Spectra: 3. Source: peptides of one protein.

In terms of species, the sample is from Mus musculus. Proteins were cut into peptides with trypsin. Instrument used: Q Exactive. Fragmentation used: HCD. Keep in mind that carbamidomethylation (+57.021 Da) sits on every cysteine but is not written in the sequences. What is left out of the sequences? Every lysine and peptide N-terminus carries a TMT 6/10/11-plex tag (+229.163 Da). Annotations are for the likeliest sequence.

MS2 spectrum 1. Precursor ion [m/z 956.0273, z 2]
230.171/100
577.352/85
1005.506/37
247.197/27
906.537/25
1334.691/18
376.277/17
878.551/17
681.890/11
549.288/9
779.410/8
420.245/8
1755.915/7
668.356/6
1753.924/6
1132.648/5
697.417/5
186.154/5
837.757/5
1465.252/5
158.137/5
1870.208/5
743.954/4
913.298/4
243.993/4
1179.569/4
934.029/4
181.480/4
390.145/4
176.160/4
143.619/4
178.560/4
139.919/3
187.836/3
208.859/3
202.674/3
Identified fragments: 230.171 tag ion, 376.277 y1, 420.245 b1, 549.288 b2, 577.352 y4, 681.890 y9(2+), 779.410 y6, 878.551 a3, 1005.506 y8, 1132.648 b5, 1334.691 b7
ID: W(+3.99)EKPESDGGSK (0.90)

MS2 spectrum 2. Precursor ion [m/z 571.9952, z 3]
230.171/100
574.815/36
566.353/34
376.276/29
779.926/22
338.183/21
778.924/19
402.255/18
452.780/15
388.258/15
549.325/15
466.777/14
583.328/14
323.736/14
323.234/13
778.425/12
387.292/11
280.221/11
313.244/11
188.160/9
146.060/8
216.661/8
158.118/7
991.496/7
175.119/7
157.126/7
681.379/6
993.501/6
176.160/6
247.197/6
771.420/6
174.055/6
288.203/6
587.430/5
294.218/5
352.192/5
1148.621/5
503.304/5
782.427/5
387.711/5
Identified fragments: 230.171 tag ion, 294.218 b1(2+), 376.276 y1, 402.255 b3(2+), 466.777 b4(2+), 549.325 y2-NH3, 566.353 y2, 574.815 b6(2+), 587.430 b1, 681.379 y3, 782.427 y4, 1148.621 b6
ID: KSEETDW(+3.99)K (0.90)

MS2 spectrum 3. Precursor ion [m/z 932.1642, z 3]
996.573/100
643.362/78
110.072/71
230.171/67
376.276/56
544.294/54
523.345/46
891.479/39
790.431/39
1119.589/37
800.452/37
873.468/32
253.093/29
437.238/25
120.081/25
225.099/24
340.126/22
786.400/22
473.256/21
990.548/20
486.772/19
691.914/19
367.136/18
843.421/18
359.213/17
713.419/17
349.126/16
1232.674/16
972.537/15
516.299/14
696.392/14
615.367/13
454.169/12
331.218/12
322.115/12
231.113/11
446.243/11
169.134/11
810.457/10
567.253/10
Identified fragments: 110.072 immonium H, 120.081 immonium F, 225.099 internal SH, 230.171 tag ion, 253.093 internal HD, 322.115 internal SHD-H2O, 331.218 a1, 340.126 internal SHD, 359.213 b1, 367.136 internal HDN, 376.276 y1, 454.169 internal SHDN, 473.256 b2, 516.299 a3, 523.345 y2, 544.294 b3, 615.367 a4, 643.362 b4, 696.392 y3-NH3, 713.419 y3, 786.400 b12(2+), 790.431 b5, 800.452 y4, 843.421 b13(2+), 873.468 b6-H2O, 891.479 b6, 972.537 b7-H2O, 990.548 b7, 996.573 y6, 1119.589 b8, 1232.674 b9
ID: ENAVFTVELSHDNIPVSW(+3.99)FK (0.90)

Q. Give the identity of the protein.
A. Titin (Ttn, A2ASS6).